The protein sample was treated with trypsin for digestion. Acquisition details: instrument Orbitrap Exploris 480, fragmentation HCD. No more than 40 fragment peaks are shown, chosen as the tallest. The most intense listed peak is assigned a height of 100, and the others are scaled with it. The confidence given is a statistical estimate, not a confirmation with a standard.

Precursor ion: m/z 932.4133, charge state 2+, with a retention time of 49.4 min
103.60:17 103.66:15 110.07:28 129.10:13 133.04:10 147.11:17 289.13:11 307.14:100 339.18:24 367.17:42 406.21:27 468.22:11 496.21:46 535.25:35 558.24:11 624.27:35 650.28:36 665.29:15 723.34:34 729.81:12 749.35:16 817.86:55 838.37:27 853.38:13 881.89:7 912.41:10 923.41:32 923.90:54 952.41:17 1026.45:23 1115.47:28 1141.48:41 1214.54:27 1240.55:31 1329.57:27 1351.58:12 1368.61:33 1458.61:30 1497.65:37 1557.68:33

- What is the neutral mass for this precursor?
  By the relation M = (m/z − 1.00728) × 2, M is 1862.812 Da.

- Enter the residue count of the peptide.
  16 residues.

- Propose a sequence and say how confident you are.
  TGAHEQVDNYVDEVC[Carbamidomethyl]K
Assignment confidence: almost certain

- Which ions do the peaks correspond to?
  y1 = 147.11; y2 = 307.14; y3 = 406.21; y4 = 535.25; y5 = 650.28; y6 = 749.35; y7 = 912.41; y8 = 1026.45; y9 = 1141.48; y10 = 1240.55; y11 = 1368.61; y12 = 1497.65; y13 2+ = 817.86; y14 2+ = 853.38; y15 2+ = 881.89; b4 = 367.17; b5 = 496.21; b6 = 624.27; b7 = 723.34; b8 = 838.37; b9 = 952.41; b10 = 1115.47; b10 2+ = 558.24; b11 = 1214.54; b12 = 1329.57; b12 2+ = 665.29; b13 = 1458.61; b13 2+ = 729.81; b14 = 1557.68; y1-H2O = 129.10; y2-H2O = 289.13; y11-NH3 = 1351.58; a4 = 339.18; a5 = 468.22; prec-H2O 2+ = 923.41; prec-NH3 2+ = 923.90; Imm-H = 110.07; Imm-C(cam) = 133.04

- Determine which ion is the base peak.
  m/z 307.14 represents y2, namely the last 2 residues (CK), charge 1+.